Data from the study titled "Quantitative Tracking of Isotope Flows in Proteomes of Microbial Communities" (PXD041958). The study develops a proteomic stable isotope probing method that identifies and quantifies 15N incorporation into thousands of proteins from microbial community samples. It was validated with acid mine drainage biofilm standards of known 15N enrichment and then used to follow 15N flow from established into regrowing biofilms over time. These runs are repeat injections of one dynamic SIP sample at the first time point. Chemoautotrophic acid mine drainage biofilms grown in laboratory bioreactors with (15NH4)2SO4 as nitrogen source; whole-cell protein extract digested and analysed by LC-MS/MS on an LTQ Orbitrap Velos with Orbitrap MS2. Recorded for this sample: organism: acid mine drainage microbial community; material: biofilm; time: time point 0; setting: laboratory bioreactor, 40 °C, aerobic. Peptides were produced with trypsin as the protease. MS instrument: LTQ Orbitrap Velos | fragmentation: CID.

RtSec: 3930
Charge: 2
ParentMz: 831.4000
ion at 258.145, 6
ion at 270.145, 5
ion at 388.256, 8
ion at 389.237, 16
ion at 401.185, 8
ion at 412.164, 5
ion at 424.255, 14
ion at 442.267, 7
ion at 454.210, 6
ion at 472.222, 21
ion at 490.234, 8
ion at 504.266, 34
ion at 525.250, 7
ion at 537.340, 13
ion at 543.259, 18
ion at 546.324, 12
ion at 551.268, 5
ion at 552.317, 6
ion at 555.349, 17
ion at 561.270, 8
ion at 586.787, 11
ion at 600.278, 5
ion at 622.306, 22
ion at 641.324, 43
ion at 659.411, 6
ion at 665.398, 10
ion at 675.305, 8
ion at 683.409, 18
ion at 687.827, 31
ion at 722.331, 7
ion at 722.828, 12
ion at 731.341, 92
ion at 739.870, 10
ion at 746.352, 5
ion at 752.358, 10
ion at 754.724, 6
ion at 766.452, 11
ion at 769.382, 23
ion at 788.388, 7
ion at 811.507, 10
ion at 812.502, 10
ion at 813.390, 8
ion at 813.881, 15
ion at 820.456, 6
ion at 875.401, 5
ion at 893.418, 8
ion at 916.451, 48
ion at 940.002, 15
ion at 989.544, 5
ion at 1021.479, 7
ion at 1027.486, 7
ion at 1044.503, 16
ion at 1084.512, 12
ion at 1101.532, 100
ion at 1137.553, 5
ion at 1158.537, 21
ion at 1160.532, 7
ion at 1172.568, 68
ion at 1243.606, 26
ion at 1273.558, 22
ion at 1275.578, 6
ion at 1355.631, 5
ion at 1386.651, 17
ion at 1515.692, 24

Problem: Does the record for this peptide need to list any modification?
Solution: No, none to report.

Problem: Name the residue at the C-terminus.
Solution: K = lysine.

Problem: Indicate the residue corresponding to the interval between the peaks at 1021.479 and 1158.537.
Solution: The gap equals 137.058 and corresponds to histidine (H), which has a residue mass of 137.059.

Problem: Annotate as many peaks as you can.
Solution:
258.15  y2-H2O
270.15  b3-H2O
389.24  y3
401.19  b4-H2O
472.22  b5-H2O
490.23  b5
504.27  y4
543.26  b6-H2O
551.27  y9++
561.27  b6
586.79  y10++
600.28  b7-H2O
622.31  y11++
641.32  y5
687.83  y12++
722.33  y13-H2O++
722.83  y13-NH3++
731.34  y13++
746.35  b8
752.36  y6-NH3
769.38  y6
875.40  b9-H2O
893.42  b9
916.45  y7
1021.48  b10
1027.49  y8-NH3
1044.50  y8
1084.51  y9-NH3
1101.53  y9
1158.54  b11
1172.57  y10
1243.61  y11
1273.56  b12
1386.65  b13
1515.69  b14

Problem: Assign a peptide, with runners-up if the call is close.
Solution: SLSMAAGQFQHDLEK
Estimated confidence: confident
Runners-up: none close